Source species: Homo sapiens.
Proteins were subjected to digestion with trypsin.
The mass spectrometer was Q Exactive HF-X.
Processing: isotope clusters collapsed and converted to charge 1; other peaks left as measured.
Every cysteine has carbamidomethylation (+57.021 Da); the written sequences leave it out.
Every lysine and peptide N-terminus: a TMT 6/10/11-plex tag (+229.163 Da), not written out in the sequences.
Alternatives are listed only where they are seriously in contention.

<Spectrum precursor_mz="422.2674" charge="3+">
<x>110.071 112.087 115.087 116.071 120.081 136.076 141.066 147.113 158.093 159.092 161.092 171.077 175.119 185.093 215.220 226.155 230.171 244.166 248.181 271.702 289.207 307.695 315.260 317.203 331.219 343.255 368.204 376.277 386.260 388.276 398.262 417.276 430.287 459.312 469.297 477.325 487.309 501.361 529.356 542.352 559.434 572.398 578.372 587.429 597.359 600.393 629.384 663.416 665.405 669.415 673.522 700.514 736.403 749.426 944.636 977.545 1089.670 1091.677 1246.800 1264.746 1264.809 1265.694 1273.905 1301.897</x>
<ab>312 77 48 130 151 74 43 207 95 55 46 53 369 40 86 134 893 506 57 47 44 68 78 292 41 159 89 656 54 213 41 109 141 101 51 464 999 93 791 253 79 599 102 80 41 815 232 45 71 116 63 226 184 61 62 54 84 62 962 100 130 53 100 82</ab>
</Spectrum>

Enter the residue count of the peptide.
Its length is 8 residues.

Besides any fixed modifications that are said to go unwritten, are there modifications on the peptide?
Modifications to report: none.

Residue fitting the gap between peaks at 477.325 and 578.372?
Subtraction gives 101.047, which matches the residue mass of threonine (T) (101.048).

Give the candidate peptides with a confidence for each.
SVLASTTK
Confidence: 0.99

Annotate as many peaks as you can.
376.277 (y1), 477.325 (y2), 578.372 (y3), 665.405 (y4), 317.203 (b1), 529.356 (b3), 600.393 (b4), 459.312 (y2-H2O), 398.262 (b2-H2O), 669.415 (b5-H2O), 289.207 (a1), 388.276 (a2), 501.361 (a3), 572.398 (a4), 230.171 (intact tag)

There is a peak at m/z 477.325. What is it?
The ion y2 accounts for m/z 477.325: the last 2 residues (TK), charge 1+.